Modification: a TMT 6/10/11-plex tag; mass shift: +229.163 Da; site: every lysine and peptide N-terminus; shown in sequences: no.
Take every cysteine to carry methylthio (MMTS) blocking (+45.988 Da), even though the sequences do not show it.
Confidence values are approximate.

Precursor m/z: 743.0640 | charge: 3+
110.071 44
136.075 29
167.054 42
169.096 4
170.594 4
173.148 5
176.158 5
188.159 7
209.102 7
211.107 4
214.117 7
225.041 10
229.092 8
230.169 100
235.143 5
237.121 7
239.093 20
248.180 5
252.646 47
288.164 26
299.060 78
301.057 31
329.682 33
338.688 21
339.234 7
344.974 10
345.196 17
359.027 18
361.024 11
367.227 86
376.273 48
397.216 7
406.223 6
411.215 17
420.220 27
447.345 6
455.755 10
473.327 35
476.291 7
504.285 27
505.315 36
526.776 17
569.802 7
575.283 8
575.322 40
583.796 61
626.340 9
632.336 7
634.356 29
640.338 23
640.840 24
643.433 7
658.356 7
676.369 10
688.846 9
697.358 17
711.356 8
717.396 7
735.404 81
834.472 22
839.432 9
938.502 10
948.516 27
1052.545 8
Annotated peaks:
| m/z | ion |
|---|---|
| 376.273 | y1+ |
| 505.315 | y2+ |
| 634.356 | y3+ |
| 735.404 | y4+ |
| 834.472 | y5+ |
| 948.516 | y6+ |
| 367.227 | b1+ |
| 504.285 | b2+ |
| 252.646 | b2++ |
| 575.322 | b3+ |
| 288.164 | b3++ |
| 676.369 | b4+ |
| 338.688 | b4++ |
| 839.432 | b5+ |
| 420.220 | b5++ |
| 938.502 | b6+ |
| 1052.545 | b7+ |
| 526.776 | b7++ |
| 583.796 | b8++ |
| 640.338 | b9++ |
| 697.358 | b10++ |
| 717.396 | y4-H2O+ |
| 658.356 | b4-H2O+ |
| 329.682 | b4-H2O++ |
| 411.215 | b5-H2O++ |
| 575.283 | b8-NH3++ |
| 688.846 | b10-NH3++ |
| 339.234 | a1+ |
| 476.291 | a2+ |
| 209.102 | internal HA |
| 214.117 | internal VN |
| 229.092 | internal NN |
| 110.071 | imm. H |
| 136.075 | imm. Y |
| 230.169 | intact tag |
| 640.840 | b9++ 13C |
Candidate peptides:
1. HHATYVNNLNVTEEK	high, 99%
Molecular formula: C92[13C]8H157N25[15N]2O30
Calculated monoisotopic mass: 2226.1799 Da
Cleavages seen: 14 of 14
Precursor neutral mass: 2226.170 Da
Order not shown by the fragments: none

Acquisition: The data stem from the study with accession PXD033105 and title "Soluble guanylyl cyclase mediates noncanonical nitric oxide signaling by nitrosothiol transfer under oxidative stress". Species in the dataset: Mus musculus and Rattus norvegicus. The digest was prepared with trypsin. Mass spectrometer: Q Exactive HF.